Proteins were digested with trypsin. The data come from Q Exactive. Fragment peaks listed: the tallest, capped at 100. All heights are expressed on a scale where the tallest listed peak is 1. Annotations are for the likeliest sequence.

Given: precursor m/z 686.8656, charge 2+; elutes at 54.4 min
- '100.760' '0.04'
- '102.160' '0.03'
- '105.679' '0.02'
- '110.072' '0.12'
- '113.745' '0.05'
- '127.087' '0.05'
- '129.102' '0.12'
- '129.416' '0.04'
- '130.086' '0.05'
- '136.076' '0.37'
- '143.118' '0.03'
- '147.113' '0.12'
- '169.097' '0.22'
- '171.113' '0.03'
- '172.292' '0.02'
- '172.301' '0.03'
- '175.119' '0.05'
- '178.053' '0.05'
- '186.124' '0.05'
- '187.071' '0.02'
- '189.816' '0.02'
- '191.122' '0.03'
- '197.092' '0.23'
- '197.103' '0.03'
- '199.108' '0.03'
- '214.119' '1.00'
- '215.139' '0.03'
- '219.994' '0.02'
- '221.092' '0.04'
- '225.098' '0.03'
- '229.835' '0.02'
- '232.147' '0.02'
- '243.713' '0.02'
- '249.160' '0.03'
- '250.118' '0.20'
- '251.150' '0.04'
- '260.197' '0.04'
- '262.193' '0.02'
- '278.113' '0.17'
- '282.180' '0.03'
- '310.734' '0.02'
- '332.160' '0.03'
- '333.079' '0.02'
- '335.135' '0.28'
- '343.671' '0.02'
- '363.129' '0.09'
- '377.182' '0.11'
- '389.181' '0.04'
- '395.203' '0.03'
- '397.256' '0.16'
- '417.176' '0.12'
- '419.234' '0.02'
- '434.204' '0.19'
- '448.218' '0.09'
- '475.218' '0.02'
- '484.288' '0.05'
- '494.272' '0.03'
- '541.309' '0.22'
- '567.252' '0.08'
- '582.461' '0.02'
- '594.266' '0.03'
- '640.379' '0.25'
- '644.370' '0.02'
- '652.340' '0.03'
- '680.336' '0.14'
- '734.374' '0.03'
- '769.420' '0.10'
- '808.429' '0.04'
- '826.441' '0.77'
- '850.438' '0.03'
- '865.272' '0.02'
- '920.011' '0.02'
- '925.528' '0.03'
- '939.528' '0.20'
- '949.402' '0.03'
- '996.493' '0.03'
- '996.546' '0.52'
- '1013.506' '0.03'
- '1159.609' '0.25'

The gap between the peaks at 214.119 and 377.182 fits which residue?
gap=163.063; residue=tyrosine (Y); residue mass=163.063

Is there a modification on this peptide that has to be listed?
The answer is no.

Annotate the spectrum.
147.113 [y1 +K], 260.197 [y2 +L], 397.256 [y3 +H], 484.288 [y4 +S], 541.309 [y5 +G], 640.379 [y6 +V], 769.420 [y7 +E], 826.441 [y8 +G], 939.528 [y9 +I], 996.546 [y10 +G], 1159.609 [y11 +Y], 214.119 [b2 +VN], 377.182 [b3 +Y], 434.204 [b4 +G], 129.102 [y1-18], 130.086 [y1-17], 808.429 [y8-18], 197.092 [b2-17], 417.176 [b4-17], 186.124 [a2], 143.118 [internal GI-28], 171.113 [internal GI], 187.071 [internal GE], 197.103 [internal SH-28], 221.092 [internal YG], 225.098 [internal SH], 250.118 [internal NY-28], 251.150 [internal HL], 278.113 [internal NY], 335.135 [internal NYG], 395.203 [internal GSHL], 448.218 [internal NYGI], 110.072 [imm(H)], 136.076 [imm(Y)]

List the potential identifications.
1) VNYGIGEVGSHLK (confident)

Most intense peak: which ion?
That's b2 at m/z 214.119, in other words the first 2 residues (VN), charge 1+.

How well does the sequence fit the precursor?
That is an error of +1.4 ppm, since the calculated m/z is 686.8646.

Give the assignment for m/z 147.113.
m/z 147.113 is y1: the last residue (K), charge 1+.